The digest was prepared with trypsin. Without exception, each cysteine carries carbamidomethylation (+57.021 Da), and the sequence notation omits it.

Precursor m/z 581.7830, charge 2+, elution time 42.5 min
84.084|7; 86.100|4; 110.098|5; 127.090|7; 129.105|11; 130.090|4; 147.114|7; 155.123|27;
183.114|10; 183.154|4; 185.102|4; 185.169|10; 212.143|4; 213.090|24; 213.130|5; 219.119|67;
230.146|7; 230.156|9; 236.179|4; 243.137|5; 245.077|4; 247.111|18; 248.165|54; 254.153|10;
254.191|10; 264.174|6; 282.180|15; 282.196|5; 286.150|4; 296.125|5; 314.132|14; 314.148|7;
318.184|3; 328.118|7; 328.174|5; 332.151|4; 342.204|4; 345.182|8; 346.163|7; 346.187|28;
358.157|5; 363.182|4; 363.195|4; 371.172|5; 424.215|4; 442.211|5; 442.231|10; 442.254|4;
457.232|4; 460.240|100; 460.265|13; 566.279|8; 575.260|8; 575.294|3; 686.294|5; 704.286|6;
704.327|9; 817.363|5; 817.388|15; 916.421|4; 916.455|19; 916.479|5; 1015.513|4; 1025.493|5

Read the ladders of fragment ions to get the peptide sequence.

The neutral mass is 1161.551 Da for the 2+ precursor at m/z 581.7830.

In the y series, reading runs from the C-terminus and begins at water plus a proton (19.018):
y1 147.114: +128.096 = K
y2 248.165: +101.051 = T
y3 363.182: +115.017 = D
y4 460.240: +97.058 = P
y5 575.260: +115.020 = D
y7 817.388: +242.128 = possibly E + L/I, or K + N
y8 916.455: +99.067 = V
y9 1015.513: +99.058 = V
MH+ minus the last y ion: 147.05 = M(+15.99)

The steps fix M(ox)VV(242.128 Da)DPDTK, where a mass stands for residues that they leave open.

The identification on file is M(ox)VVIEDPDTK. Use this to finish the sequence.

IE weighs 242.127, for the gap of 242.128.
The peptide's calculated mass is 1161.559 Da.

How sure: 0.99
Matched peaks: y1 = 147.11, a2 = 219.12, y2-H2O = 230.15, internal-ED = 245.08, b2 = 247.11, y2 = 248.17, b3-CH4SO = 282.18, internal-PDT = 314.13, a3 = 318.18, b3-H2O = 328.17, y3-H2O = 345.18, y3-NH3 = 346.16, internal-IED = 358.16, y3 = 363.18, y4-H2O = 442.23, y4 = 460.24, y5 = 575.26, y6-H2O = 686.29, y7 = 817.39, y8 = 916.46, y9 = 1015.51